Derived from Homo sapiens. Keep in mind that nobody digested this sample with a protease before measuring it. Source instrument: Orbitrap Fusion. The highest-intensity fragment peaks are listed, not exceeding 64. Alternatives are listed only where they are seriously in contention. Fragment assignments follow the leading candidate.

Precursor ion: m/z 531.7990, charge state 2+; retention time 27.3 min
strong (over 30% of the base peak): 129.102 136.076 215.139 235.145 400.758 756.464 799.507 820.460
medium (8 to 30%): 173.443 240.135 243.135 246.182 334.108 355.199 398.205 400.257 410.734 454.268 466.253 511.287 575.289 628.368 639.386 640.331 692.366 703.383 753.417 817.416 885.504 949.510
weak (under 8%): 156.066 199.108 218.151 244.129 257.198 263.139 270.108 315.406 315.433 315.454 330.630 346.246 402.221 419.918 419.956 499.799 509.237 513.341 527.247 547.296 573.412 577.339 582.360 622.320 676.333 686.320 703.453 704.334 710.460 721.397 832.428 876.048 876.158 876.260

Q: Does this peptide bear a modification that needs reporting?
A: Yes, namely oxidation on M6.

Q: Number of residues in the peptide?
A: Peptide length = 9 residues.

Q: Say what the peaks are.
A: {"y2 +KV": 246.182, "y5 +AM(ox)I": 577.339, "y6 +D": 692.366, "y7 +K": 820.460, "y7++": 410.734, "y8 +E": 949.510, "b2 +IE": 243.135, "b6": 704.334, "b7 +I": 817.416, "y5-CH4SO": 513.341, "y6-CH4SO": 628.368, "y7-CH4SO": 756.464, "y7-NH3++": 402.221, "y8-CH4SO": 885.504, "y8-H2O++": 466.253, "b6-CH4SO": 640.331, "b6-H2O": 686.320, "b7-CH4SO": 753.417, "a2": 215.139, "a6": 676.333, "precursor-CH4SO++": 499.799, "int(DAM(ox))": 334.108}

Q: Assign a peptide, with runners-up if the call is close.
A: IEKDAM(ox)IKV 99%

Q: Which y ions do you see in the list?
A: y2, y5, y6, y7 and y8.

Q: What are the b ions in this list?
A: b2, b6 and b7.

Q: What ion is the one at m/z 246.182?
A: At m/z 246.182 the ion is y2, which denotes the last 2 residues (KV), charge 1+.